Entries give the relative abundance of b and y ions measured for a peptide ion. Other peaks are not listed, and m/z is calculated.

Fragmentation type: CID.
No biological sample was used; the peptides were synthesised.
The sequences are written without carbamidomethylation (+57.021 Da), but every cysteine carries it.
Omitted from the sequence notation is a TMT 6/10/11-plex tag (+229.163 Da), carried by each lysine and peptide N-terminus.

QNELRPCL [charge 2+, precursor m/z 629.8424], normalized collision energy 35
292.133 6% (y2)
329.689 4% (y5²⁺)
358.229 15% (b1)
389.185 33% (y3)
435.753 55% (b5²⁺)
472.272 10% (b2)
484.280 1% (b6²⁺)
545.286 11% (y4)
564.295 20% (b7²⁺)
601.314 100% (b3)
658.370 96% (y5)
714.398 16% (b4)
787.413 4% (y6)
870.500 17% (b5)
901.456 21% (y7)

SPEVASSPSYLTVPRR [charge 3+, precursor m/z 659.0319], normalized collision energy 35
214.640 5% (y3²⁺)
314.698 1% (y5²⁺)
317.202 19% (b1)
331.220 2% (y2)
371.240 5% (y6²⁺)
428.273 22% (y3)
452.772 2% (y7²⁺)
496.288 2% (y8²⁺)
527.341 18% (y4)
543.298 25% (b3)
544.814 38% (y9²⁺)
588.330 13% (y10²⁺)
628.389 33% (y5)
631.846 27% (y11²⁺)
642.366 42% (b4)
667.365 4% (y12²⁺)
713.403 20% (b5)
716.899 40% (y13²⁺)
741.473 12% (y6)
781.420 6% (y14²⁺)
800.435 21% (b6)
829.947 100% (y15²⁺)
887.467 43% (b7)
900.988 26% (b15²⁺)
904.536 1% (y7)
984.520 1% (b8)
991.568 2% (y8)
1071.552 17% (b9)
1088.621 8% (y9)
1234.615 3% (b10)
1262.685 1% (y11)
1547.815 2% (b13)

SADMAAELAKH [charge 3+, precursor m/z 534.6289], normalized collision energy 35
156.077 5% (y1)
257.171 3% (y2²⁺)
292.690 3% (y3²⁺)
349.232 6% (y4²⁺)
413.753 1% (y5²⁺)
449.271 3% (y6²⁺)
484.790 2% (y7²⁺)
503.266 8% (b3)
513.335 20% (y2)
550.310 3% (y8²⁺)
584.372 13% (y3)
634.307 5% (b4)
697.456 4% (y4)
705.344 10% (b5)
723.905 100% (b10²⁺)
776.381 8% (b6)
826.498 1% (y5)
905.424 14% (b7)
1018.508 2% (b8)

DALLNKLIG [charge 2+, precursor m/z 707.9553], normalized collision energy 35
345.197 19% (b1)
416.234 10% (b2)
529.318 13% (b3)
557.355 41% (b6²⁺)
613.897 100% (b7²⁺)
642.402 10% (b4)
659.465 9% (y4)
670.439 78% (b8²⁺)
756.445 9% (b5)
773.508 15% (y5)
886.592 16% (y6)
999.676 9% (y7)
1070.714 23% (y8)
1113.703 1% (b6)

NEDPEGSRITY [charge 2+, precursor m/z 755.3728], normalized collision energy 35
344.213 3% (b1)
473.256 6% (b2)
557.770 2% (b8²⁺)
588.283 100% (b3)
614.312 1% (b9²⁺)
664.836 7% (b10²⁺)
696.367 11% (y6)
814.378 7% (b5)
871.399 1% (b6)
922.463 89% (y8)
1037.490 3% (y9)
1166.532 2% (y10)

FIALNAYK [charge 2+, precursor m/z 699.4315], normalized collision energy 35
376.276 34% (y1)
377.239 65% (b1)
490.323 63% (b2)
539.339 46% (y2)
561.360 72% (b3)
610.376 40% (y3)
674.444 50% (b4)
724.419 68% (y4)
788.487 40% (b5)
837.503 62% (y5)
859.524 39% (b6)
908.540 100% (y6)
1021.624 68% (y7)
1022.587 28% (b7)

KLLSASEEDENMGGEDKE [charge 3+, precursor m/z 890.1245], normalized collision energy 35
294.218 1% (b1²⁺)
350.760 3% (b2²⁺)
407.302 4% (b3²⁺)
450.818 8% (b4²⁺)
486.336 6% (b5²⁺)
505.318 22% (y2)
529.852 7% (b6²⁺)
554.761 1% (y8²⁺)
587.428 6% (b1)
594.374 20% (b7²⁺)
619.282 2% (y9²⁺)
620.345 12% (y3)
658.895 14% (b8²⁺)
676.796 1% (y10²⁺)
700.512 3% (b2)
716.408 94% (b9²⁺)
749.388 8% (y4)
780.930 44% (b10²⁺)
806.409 22% (y5)
813.596 6% (b3)
837.951 100% (b11²⁺)
849.354 3% (y13²⁺)
863.431 61% (y6)
900.628 3% (b4)
903.471 24% (b12²⁺)
931.982 26% (b13²⁺)
960.493 11% (b14²⁺)
971.665 5% (b5)
994.471 18% (y7)
1025.014 16% (b15²⁺)
1058.697 4% (b6)
1082.528 27% (b16²⁺)
1108.514 13% (y8)
1187.740 4% (b7)
1237.557 11% (y9)
1316.783 4% (b8)
1352.584 6% (y10)
1431.810 3% (b9)
1481.626 3% (y11)
1560.852 2% (b10)
1697.701 1% (y13)
1855.770 1% (y15)

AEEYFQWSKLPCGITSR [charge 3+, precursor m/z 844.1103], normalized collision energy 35
301.207 6% (b1)
363.199 4% (y3)
430.250 15% (b2)
476.283 1% (y4)
533.304 7% (y5)
559.292 28% (b3)
630.868 9% (y9²⁺)
674.384 1% (y10²⁺)
693.335 6% (y6)
722.356 28% (b4)
767.424 13% (y11²⁺)
790.388 100% (y7)
869.424 16% (b5)
870.972 60% (b10²⁺)
903.472 27% (y8)
904.988 21% (y13²⁺)
986.519 21% (y14²⁺)
997.483 30% (b6)
999.513 13% (b12²⁺)
1028.024 7% (b13²⁺)
1051.041 27% (y15²⁺)
1084.566 18% (b14²⁺)
1115.562 22% (y16²⁺)
1135.090 4% (b15²⁺)
1178.606 27% (b16²⁺)
1183.562 10% (b7)
1260.730 6% (y9)
1270.594 7% (b8)
1347.762 10% (y10)
1533.841 6% (y11)
1740.936 3% (b10)

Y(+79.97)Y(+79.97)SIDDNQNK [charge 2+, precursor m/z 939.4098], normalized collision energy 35
376.276 17% (y1)
473.200 10% (b1)
490.319 14% (y2)
618.377 11% (y3)
716.230 12% (b2)
732.420 100% (y4)
803.262 6% (b3)
847.447 73% (y5)
916.346 19% (b4)
962.474 17% (y6)
1031.373 77% (b5)
1075.558 5% (y7)
1146.400 94% (b6)
1162.590 10% (y8)
1260.442 9% (b7)
1388.501 12% (b8)
1405.620 7% (y9)
1502.544 11% (b9)

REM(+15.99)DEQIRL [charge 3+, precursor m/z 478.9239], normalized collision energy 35
389.192 100% (b4²⁺)
401.287 29% (y3)
453.713 14% (b5²⁺)
517.742 29% (b6²⁺)
529.346 43% (y4)
574.284 14% (b7²⁺)
658.388 71% (y5)

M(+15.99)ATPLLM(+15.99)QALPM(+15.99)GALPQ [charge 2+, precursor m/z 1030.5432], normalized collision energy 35
357.213 3% (y3)
485.272 1% (y5)
549.290 5% (b3)
729.360 56% (y7)
759.427 2% (b5)
842.444 8% (y8)
872.511 5% (b6)
913.481 1% (y9)
1019.547 2% (b7)
1147.605 3% (b8)
1188.575 3% (y11)
1218.642 10% (b9)
1301.659 2% (y12)
1331.726 100% (b10)
1511.796 3% (y14)
1575.815 1% (b12)
1703.873 6% (b14)
1816.957 38% (b15)

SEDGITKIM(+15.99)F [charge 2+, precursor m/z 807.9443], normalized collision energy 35
446.245 8% (b2)
561.272 100% (b3)
595.345 38% (b7²⁺)
651.887 77% (b8²⁺)
725.405 23% (b9²⁺)
731.377 15% (b5)
1054.617 46% (y7)

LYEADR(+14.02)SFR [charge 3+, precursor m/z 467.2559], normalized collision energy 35
175.119 9% (y1)
290.172 85% (y4²⁺)
322.187 5% (y2)
343.254 12% (b1)
347.685 2% (y5²⁺)
383.204 100% (y6²⁺)
409.219 20% (y3)
447.725 3% (y7²⁺)
496.274 8% (b6²⁺)
506.318 24% (b2)
529.257 8% (y8²⁺)
539.790 8% (b7²⁺)
579.336 4% (y4)
613.324 22% (b8²⁺)
635.360 55% (b3)
706.397 8% (b4)
821.424 32% (b5)